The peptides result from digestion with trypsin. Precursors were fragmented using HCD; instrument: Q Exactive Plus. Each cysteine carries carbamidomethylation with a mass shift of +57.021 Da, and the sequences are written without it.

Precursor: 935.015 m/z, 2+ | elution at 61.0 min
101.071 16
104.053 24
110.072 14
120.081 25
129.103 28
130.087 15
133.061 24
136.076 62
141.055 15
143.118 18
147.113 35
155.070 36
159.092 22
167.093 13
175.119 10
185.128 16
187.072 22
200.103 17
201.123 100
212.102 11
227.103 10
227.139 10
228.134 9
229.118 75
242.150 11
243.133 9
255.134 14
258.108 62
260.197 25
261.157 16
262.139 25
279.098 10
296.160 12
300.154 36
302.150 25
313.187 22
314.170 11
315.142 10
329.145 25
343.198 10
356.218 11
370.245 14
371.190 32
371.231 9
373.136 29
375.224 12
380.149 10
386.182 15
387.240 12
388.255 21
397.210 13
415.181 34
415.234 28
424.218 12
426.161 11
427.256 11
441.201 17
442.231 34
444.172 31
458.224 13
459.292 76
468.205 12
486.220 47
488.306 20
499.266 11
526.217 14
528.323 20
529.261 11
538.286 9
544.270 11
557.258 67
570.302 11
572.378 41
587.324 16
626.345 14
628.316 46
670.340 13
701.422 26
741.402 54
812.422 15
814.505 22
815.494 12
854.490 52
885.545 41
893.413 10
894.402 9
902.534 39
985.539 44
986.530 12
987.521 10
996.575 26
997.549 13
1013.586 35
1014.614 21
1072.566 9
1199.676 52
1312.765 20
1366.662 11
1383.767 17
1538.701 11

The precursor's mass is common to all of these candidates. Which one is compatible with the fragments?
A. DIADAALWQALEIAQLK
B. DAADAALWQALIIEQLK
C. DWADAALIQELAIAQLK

DIADAALWQALEIAQLK, option A. Matches (b and y ions) = 17 for A, 8 for B and 7 for C.

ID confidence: 90%
Peak labels: 201.123 a2 | 459.292 y4 | 229.118 b2 | 557.258 b6 | 258.108 ADA internal | 1199.676 y10 | 486.220 b5 | 885.545 y8 | 572.378 y5 | 300.154 b3 | 147.113 y1 | 1013.586 y9 | 442.231 QALE internal | 415.181 b4 | 371.190 IADA internal | 129.103 y1-H2O | 701.422 y6 | 996.575 y9-NH3 | 260.197 y2 | 329.145 ADAA internal | 313.187 QAL internal | 814.505 y7 | 159.092 imm(W) | 388.255 y3 | 1312.765 y11 | 101.071 imm(Q) | 130.087 y1-NH3 | 386.182 WQA internal | 370.245 y3-H2O | 458.224 a5 | 670.340 b7 | 468.205 b5-H2O | 296.160 ALE-H2O internal | 529.261 a6 | 499.266 ALWQ internal | 314.170 ALE internal | 356.218 LEI internal | 427.256 ALEI internal | 371.231 y3-NH3